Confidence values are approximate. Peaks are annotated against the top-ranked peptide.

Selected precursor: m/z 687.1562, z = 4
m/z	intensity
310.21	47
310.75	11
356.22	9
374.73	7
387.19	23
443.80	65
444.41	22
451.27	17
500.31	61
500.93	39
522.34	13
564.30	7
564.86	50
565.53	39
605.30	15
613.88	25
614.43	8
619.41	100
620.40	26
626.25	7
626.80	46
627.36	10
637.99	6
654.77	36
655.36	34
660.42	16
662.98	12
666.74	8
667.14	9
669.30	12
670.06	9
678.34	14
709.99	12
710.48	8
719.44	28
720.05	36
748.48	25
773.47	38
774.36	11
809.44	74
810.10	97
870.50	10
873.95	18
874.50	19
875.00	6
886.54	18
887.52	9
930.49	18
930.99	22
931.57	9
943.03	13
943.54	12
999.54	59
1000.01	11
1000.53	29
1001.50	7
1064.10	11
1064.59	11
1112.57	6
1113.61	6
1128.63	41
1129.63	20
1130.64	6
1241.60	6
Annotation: 451.27 y1 +K(tmtpro), 522.34 y2 +A, 619.41 y3 +P, 310.21 y3 2+, 748.48 y4 +E, 374.73 y4 2+, 626.25 y9 2+, 654.77 y10 2+ +G, 809.44 y13 2+ +PVL, 873.95 y14 2+ +E, 930.99 y15 2+ +I, 660.42 b4, 773.47 b5 +I, 886.54 b6 +I, 443.80 b6 2+, 1128.63 b8 +IE, 564.86 b8 2+, 662.98 b10 2+ +PV, 719.44 b11 2+ +L, 943.03 b16 2+, 1064.10 b18 2+ +IE, 1112.57 b19 2+ +P, 710.48 b11-H2O 2+, 500.31 b2-H2O or b7 2+, 999.54 b17 2+ or b7, 620.40 y3 iso1, 774.36 b5 iso1, 887.52 b6 iso1, 1129.63 b8 iso1
Interpretation: (tmtpro)-NVAAIIIEPVLGEGGFIEPAK(tmtpro)
Confidence in the match: 99%
Modified residues: a TMTpro tag on the N-terminus and a TMTpro tag on K21 | Calculated mass: 2744.5973 Da | Precursor mass error: -0.6 ppm | Matched intensity: 57% | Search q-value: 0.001 | Neutral mass: 2744.596 Da | Cleavage: one end was not made by the enzyme

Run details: The sample was obtained from Streptomyces formicae. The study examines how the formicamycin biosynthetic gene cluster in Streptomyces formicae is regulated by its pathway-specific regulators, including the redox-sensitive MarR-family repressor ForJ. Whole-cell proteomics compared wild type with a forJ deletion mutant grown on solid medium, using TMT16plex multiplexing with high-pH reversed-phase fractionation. The sample: material: whole-cell biomass; medium: SFM agar; time: 5 days growth. The proteins were cleaved with trypsin. Fragmentation was carried out by CID, with Orbitrap Eclipse as the instrument. Fragment masses are of low resolution, good to about 0.5 m/z.